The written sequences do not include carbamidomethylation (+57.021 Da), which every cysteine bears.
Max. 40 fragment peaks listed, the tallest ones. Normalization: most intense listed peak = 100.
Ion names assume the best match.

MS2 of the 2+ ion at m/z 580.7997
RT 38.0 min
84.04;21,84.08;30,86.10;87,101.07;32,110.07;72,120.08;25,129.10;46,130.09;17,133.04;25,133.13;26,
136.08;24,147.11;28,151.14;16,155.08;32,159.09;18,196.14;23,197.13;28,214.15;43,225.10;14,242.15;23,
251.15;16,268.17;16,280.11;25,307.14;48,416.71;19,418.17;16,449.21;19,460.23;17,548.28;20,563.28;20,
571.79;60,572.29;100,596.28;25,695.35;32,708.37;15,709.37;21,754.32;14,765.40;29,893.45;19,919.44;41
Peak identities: 147.11 [y1] | 307.14 [y2] | 548.28 [y4] | 695.35 [y5] | 416.71 [y6++] | 919.44 [y7] | 460.23 [y7++] | 242.15 [b2] | 129.10 [y1-H2O] | 130.09 [y1-NH3] | 418.17 [y3-NH3] | 449.21 [b4-NH3] | 596.28 [b5-NH3] | 709.37 [b6-NH3] | 101.07 [a1] | 214.15 [a2] | 571.79 [precursor-H2O++] | 572.29 [precursor-NH3++] | 225.10 [internal SH] | 84.04 [immonium Q-NH3] | 84.08 [immonium K-NH3] | 86.10 [immonium L/I] | 110.07 [immonium H] | 120.08 [immonium F] | 133.04 [immonium C(cam)]
Peptide candidates: {"QLSHFLQCK": 0.99}
Elemental formula: C51H81N15O14S | Error: +3.5 ppm | Protein match: Sarcoplasmic/endoplasmic reticulum calcium ATPase 2 (ATP2A2, P16615) | Protein positions: 868-876 | Protein's organism: Homo sapiens

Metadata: Source organism: Homo sapiens. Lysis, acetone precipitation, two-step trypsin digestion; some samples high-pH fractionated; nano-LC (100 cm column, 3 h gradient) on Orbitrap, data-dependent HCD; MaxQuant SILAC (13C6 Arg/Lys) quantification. Recorded for this sample: strain: HCA2-hTert; material: primary fibroblasts; genotype: ATG5 knockout; treatment: heavy SILAC labeling (13C6 Arg, 13C6 Lys); time: 4 days of labeling; medium: SILAC MEM with 15% dialyzed FBS; setting: confluent quiescent culture; fraction: 5. Fragmented using HCD.